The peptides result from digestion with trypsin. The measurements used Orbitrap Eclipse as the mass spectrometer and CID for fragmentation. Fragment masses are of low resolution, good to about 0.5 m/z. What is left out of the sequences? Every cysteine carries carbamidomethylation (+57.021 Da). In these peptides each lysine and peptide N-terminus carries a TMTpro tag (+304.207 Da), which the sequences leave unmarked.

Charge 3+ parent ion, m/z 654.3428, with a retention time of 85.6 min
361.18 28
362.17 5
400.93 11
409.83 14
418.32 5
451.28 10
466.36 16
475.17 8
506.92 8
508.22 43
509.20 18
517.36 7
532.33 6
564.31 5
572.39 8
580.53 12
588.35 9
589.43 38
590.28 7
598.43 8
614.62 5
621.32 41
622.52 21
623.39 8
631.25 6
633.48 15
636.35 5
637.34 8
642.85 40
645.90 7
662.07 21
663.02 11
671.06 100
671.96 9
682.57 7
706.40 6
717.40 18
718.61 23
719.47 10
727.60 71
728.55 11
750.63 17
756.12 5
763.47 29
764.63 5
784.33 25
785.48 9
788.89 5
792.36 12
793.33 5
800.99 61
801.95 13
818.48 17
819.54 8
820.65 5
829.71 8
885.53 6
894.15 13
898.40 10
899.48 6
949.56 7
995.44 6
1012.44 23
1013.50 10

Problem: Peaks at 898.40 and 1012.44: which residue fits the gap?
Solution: That is a gap of 114.04, so it matches asparagine (N) (residue mass 114.04).

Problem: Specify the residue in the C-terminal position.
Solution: R, that is, arginine.

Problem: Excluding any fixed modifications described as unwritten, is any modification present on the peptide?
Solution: Nope.

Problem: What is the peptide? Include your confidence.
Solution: IVAETMNNYLFGER
Assignment confidence: very high, 99%

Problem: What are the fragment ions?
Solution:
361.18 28 y3
362.17 5 y3 isotope
400.93 11 ?
409.83 14 ?
418.32 5 b1
451.28 10 ?
466.36 16 ?
475.17 8 ?
506.92 8 y8^2
508.22 43 y4
509.20 18 y4 isotope
517.36 7 b2
532.33 6 b7^2
564.31 5 ?
572.39 8 y9^2
580.53 12 b8-H2O^2
588.35 9 b3
589.43 38 b8^2
590.28 7 ?
598.43 8 ?
614.62 5 ?
621.32 41 y5
622.52 21 ?
623.39 8 ?
631.25 6 ?
633.48 15 ?
636.35 5 ?
637.34 8 ?
642.85 40 ?
645.90 7 ?
662.07 21 ?
663.02 11 ?
671.06 100 b9^2
671.96 9 ?
682.57 7 ?
706.40 6 ?
717.40 18 b4
718.61 23 ?
719.47 10 ?
727.60 71 b10^2
728.55 11 ?
750.63 17 ?
756.12 5 ?
763.47 29 y13-H2O^2
764.63 5 ?
784.33 25 y6
785.48 9 y6 isotope
788.89 5 ?
792.36 12 ?
793.33 5 ?
800.99 61 b11^2
801.95 13 ?
818.48 17 b5
819.54 8 b5 isotope
820.65 5 ?
829.71 8 b12^2
885.53 6 ?
894.15 13 b13^2
898.40 10 y7
899.48 6 y7 isotope
949.56 7 b6
995.44 6 y8-NH3
1012.44 23 y8
1013.50 10 y8 isotope